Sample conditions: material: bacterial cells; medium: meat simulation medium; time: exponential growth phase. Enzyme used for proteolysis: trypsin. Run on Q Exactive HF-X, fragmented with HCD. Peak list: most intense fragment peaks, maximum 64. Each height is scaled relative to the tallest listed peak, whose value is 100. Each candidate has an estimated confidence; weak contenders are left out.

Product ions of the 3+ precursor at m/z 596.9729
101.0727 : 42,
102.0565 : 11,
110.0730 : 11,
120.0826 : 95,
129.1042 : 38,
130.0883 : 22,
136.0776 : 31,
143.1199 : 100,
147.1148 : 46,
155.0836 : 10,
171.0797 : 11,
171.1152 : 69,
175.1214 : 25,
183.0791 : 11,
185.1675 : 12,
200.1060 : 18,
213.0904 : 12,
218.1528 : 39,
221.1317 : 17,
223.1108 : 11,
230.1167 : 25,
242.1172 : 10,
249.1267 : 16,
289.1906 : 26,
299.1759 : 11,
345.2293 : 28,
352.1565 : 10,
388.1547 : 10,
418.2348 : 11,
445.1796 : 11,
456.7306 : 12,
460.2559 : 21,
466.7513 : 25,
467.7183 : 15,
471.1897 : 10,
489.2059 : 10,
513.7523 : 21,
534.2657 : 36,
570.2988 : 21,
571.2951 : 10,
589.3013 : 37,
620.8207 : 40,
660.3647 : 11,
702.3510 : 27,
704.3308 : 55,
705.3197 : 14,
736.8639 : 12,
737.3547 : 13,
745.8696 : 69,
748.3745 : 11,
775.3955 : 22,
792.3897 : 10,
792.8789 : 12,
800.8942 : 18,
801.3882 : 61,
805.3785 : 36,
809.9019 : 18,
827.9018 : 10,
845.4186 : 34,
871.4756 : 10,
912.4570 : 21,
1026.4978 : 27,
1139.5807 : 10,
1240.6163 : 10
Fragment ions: 147.11 -> y1, 218.15 -> y2, 289.19 -> y3, 418.23 -> y4, 660.36 -> y6, 775.40 -> y7, 912.46 -> y8, 456.73 -> y8++, 1026.50 -> y9, 513.75 -> y9++, 1139.58 -> y10, 570.30 -> y10++, 620.82 -> y11++, 702.35 -> y12++, 745.87 -> y13++, 809.90 -> y14++, 845.42 -> y15++, 171.12 -> b2, 299.18 -> b3, 129.10 -> y1-H2O, 130.09 -> y1-NH3, 736.86 -> y13-H2O++, 737.35 -> y13-NH3++, 800.89 -> y14-H2O++, 801.39 -> y14-NH3++, 143.12 -> a2, 200.11 -> int(AQ), 352.16 -> int(SYT), 101.07 -> imm Q, 102.06 -> imm E, 110.07 -> imm H, 136.08 -> imm Y
Call: VAQSYTLNHDELEAAK - 99%
Formula: C77H121N21O28
Precursor mass error: +15.6 ppm
Cleavages seen: 14 of 15
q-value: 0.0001
Taxon: Carnobacterium maltaromaticum
Residues whose order the peaks leave open: E11-L12